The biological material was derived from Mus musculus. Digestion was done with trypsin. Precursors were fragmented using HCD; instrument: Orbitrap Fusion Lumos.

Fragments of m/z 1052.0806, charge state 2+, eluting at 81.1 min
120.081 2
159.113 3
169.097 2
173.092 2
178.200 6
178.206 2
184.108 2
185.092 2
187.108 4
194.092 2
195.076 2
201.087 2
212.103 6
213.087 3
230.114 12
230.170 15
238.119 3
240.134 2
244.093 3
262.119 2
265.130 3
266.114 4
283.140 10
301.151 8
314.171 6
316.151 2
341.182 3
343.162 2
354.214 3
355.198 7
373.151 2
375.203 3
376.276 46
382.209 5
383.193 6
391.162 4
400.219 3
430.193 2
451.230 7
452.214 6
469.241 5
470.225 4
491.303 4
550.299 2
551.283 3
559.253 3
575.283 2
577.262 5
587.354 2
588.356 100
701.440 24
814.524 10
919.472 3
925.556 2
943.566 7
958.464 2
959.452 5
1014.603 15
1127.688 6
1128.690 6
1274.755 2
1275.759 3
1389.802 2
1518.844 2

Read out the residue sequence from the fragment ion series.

A neutral mass of 2102.147 Da follows from the precursor at m/z 1052.0806 with charge 2+.

y series, read from the C-terminus, starting from water plus a proton (19.018):
y1 376.276: +357.258 = K(+229.16)
y2 491.303: +115.027 = D
y3 588.356: +97.053 = P
y4 701.440: +113.084 = L/I
y5 814.524: +113.084 = L/I
y6 943.566: +129.042 = E
y7 1014.603: +71.037 = A
y8 1127.688: +113.085 = L/I
y9 1274.755: +147.067 = F
From the last y ion to the intact peptide (MH+): 828.40 = unidentified residues

b ions, from the N-terminus, starting at a proton (1.007):
b2 230.114: +229.107 = a gap that fits Q + T (order open)
b3 301.151: +71.037 = A
b4 400.219: +99.068 = V

Joining the ladders at b 400.219 and y 1274.755: 429.19 = unidentified residues

Sequence with mass gaps: [229.107 Da]AV[429.19 Da]FLAELLPDK[+229.1629]. L stands for leucine or isoleucine, which have the same mass.

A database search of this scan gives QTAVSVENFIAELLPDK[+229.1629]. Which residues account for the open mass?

229.107 = QT (calculated 229.106)
429.19 = SVEN (calculated 429.186)
The peptide's calculated mass is 2102.146 Da.

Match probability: 99%
Ions assigned: 588.356 [y_3], 376.276 [y_1], 701.440 [y_4], 230.170 [cleaved tag], 1014.603 [y_7], 230.114 [b_2], 814.524 [y_5], 283.140 [b_3-H2O], 301.151 [b_3], 943.566 [y_6], 383.193 [b_4-NH3], 212.103 [b_2-H2O], 1128.690 [y_8 isotope], 1127.688 [y_8], 314.171 [internal-IAE], 382.209 [b_4-H2O], 959.452 [b_9-NH3], 469.241 [b_5-H2O], 491.303 [y_2], 470.225 [b_5-NH3], 391.162 [internal-ENF], 187.108 [internal-VS], 213.087 [b_2-NH3], 159.113 [internal-VS-CO], 244.093 [internal-EN], 1275.759 [y_9 isotope], 400.219 [b_4], 375.203 [internal-NFI], 262.119 [internal-NF], 925.556 [y_6-H2O], 958.464 [b_9-H2O], 201.087 [internal-AE], 316.151 [internal-SVE], 373.151 [internal-ENF-H2O], 343.162 [internal-VEN], 430.193 [internal-SVEN], 173.092 [internal-TA], 120.081 [F immonium], 169.097 [internal-VS-H2O], 1274.755 [y_9]